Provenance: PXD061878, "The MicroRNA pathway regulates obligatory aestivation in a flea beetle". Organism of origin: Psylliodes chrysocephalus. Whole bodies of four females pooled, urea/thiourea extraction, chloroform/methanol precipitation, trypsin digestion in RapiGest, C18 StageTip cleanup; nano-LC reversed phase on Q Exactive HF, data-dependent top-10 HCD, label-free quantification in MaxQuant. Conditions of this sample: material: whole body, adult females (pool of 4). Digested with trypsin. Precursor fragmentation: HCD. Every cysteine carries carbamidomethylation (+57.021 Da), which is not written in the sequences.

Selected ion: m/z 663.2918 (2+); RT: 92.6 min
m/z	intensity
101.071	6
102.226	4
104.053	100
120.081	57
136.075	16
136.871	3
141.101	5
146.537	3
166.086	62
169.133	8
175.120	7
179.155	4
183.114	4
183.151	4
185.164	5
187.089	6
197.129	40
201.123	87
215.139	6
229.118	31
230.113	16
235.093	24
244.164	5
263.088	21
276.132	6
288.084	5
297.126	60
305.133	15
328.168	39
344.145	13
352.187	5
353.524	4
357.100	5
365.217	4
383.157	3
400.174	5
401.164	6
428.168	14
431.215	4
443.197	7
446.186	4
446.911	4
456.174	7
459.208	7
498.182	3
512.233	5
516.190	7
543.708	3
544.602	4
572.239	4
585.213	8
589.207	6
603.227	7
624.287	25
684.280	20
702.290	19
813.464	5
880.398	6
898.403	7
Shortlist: {"DIDGDSVPVMMF": "99%"}
Modifications: none
Calculated monoisotopic mass: 1324.5679 Da
Precursor error: +0.8 ppm
Explained intensity: 78%
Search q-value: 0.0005
Source protein: Translationally-controlled tumor protein homolog (PSYICH_LOCUS9064, A0A9P0GB22)
Species: Psylliodes chrysocephalus
Peak identities:
101.071	6	?
102.226	4	?
104.053	100	M immonium
120.081	57	F immonium
136.075	16	?
136.871	3	?
141.101	5	?
146.537	3	?
166.086	62	y1+
169.133	8	internal-VP-CO
175.120	7	?
179.155	4	?
183.114	4	?
183.151	4	?
185.164	5	?
187.089	6	?
197.129	40	internal-VP
201.123	87	a2+
215.139	6	?
229.118	31	b2+
230.113	16	?
235.093	24	internal-MM-CO
244.164	5	?
263.088	21	internal-MM
276.132	6	?
288.084	5	internal-DGD
297.126	60	y2+
305.133	15	?
328.168	39	internal-PVM
344.145	13	b3+
352.187	5	?
353.524	4	?
357.100	5	?
365.217	4	?
383.157	3	b4-H2O+
400.174	5	?
401.164	6	b4+
428.168	14	y3+
431.215	4	?
443.197	7	?
446.186	4	?
446.911	4	?
456.174	7	?
459.208	7	internal-PVMM
498.182	3	b5-H2O+
512.233	5	?
516.190	7	b5+
543.708	3	?
544.602	4	?
572.239	4	?
585.213	8	b6-H2O+
589.207	6	?
603.227	7	b6+
624.287	25	y5+
684.280	20	b7-H2O+
702.290	19	b7+
813.464	5	?
880.398	6	b9-H2O+
898.403	7	b9+